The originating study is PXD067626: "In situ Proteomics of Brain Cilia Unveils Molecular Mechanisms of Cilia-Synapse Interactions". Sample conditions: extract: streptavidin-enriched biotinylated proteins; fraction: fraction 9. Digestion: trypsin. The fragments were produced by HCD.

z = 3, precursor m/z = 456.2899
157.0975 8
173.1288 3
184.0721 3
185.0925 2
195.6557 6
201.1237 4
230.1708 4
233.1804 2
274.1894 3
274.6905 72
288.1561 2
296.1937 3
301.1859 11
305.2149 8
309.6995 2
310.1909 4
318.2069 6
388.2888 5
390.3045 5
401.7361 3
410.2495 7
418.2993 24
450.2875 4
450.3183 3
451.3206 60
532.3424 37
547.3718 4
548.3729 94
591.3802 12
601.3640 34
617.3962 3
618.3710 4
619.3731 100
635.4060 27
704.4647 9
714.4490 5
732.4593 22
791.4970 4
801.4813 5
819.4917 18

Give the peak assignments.
451.3206,y_1
548.3729,y_2
274.6905,y_2++
635.4060,y_3
318.2069,y_3++
418.2993,b_1
532.3424,b_2
619.3731,b_3
732.4593,b_4
819.4917,b_5
617.3962,y_3-H2O
601.3640,b_3-H2O
714.4490,b_4-H2O
801.4813,b_5-H2O
390.3045,a_1
591.3802,a_3
704.4647,a_4
791.4970,a_5
450.2875,parent-H2O+++
157.0975,int(SP-CO)
173.1288,int(SL-CO)
185.0925,int(SP)
201.1237,int(SL)
288.1561,int(SLS)
305.2149,tag ion

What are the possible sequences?
[TMTpro]-INSLSPK[TMTpro] (confident)

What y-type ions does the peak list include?
y1, y2 and y3.

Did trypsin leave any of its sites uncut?
No missed sites.

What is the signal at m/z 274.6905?
The annotation at m/z 274.6905 is y_2++, which stands for the last 2 residues (PK), charge 2+.

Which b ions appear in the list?
b1, b2, b3, b4 and b5.